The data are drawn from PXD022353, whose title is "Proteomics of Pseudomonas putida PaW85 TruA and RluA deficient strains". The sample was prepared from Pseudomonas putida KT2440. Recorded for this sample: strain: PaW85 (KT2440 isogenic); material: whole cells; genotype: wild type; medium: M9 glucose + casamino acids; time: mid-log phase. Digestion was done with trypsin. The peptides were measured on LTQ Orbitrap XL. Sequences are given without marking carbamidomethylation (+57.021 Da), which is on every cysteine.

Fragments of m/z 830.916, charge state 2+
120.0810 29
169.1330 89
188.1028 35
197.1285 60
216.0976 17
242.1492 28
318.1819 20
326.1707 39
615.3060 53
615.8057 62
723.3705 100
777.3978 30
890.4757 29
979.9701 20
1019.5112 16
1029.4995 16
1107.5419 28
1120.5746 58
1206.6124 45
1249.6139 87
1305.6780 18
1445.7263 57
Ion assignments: 723.3705 is y13++, 169.1330 is int. PV-CO, 1249.6139 is y11, 197.1285 is int. PV, 1120.5746 is y10, 1445.7263 is y13, 326.1707 is int. PVE, 188.1028 is a2, 777.3978 is y7, 890.4757 is y8, 216.0976 is b2, 1019.5112 is y9
Top hit: NTPVETELTDIETAK - toss-up / NTPVETEITDIETAK - toss-up